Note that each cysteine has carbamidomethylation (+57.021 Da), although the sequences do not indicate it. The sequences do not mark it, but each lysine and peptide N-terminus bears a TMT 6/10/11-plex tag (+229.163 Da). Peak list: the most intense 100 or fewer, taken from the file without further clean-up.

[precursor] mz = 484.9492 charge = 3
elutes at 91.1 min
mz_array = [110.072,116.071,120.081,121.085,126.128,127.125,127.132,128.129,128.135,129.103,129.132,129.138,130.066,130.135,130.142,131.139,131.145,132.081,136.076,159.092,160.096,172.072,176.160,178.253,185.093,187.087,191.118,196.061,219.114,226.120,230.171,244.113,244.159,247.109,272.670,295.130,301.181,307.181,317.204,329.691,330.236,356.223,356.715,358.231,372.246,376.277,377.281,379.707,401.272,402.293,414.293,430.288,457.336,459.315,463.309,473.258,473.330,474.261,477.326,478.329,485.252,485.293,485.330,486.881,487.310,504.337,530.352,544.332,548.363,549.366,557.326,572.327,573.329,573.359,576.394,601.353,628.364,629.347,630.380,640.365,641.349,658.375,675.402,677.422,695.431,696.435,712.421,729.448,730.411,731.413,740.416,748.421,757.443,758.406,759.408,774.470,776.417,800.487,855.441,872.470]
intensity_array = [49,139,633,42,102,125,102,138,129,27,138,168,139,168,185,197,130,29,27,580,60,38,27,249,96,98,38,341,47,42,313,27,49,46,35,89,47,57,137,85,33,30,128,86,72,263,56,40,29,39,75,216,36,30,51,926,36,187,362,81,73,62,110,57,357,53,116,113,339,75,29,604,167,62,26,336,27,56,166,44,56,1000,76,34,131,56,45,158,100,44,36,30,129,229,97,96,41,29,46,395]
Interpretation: QDVWFATK
Est. probability: 0.99
Chemical formula: C63[13C]8H107N13[15N]2O17; Monoisotopic mass: 1451.8178 Da; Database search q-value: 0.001; Taxon: Desulfitobacterium hafniense; Precursor neutral mass: 1451.826 Da; Stretches of unproven order: none
Assignments:
- Imm-F, 120.081
- Imm-F iso1, 121.085
- tag reporter, 126.128
- tag reporter, 127.125
- tag reporter, 127.132
- tag reporter, 128.129
- tag reporter, 128.135
- tag reporter, 129.132
- tag reporter, 129.138
- tag reporter, 130.135
- tag reporter, 130.142
- tag reporter, 131.139
- tag reporter, 131.145
- Imm-W, 159.092
- Imm-W iso1, 160.096
- tag ion, 230.171
- a1, 330.236
- b1, 358.231
- y1, 376.277
- y1 iso1, 377.281
- y2-18, 459.315
- b2, 473.258
- b2 iso1, 474.261
- y2, 477.326
- y2 iso1, 478.329
- y3-18, 530.352
- a3, 544.332
- y3, 548.363
- y3 iso1, 549.366
- b3, 572.327
- b3 iso1, 573.329
- y4-18, 677.422
- y4, 695.431
- y4 iso1, 696.435
- a4, 730.411
- a4 iso1, 731.413
- b4, 758.406
- b4 iso1, 759.408

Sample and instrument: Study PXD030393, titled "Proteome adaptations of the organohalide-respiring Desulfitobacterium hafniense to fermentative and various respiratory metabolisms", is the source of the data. Sample from Desulfitobacterium hafniense DCB-2. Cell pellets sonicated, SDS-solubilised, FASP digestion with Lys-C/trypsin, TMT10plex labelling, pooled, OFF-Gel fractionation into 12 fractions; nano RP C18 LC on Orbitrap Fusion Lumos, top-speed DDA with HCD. Experimental condition: strain: DCB-2; material: cells; extract: OFF-Gel peptide fraction; fraction: 04. Proteins were digested with trypsin. Instrument used: Orbitrap Fusion Lumos. Fragmentation used: HCD.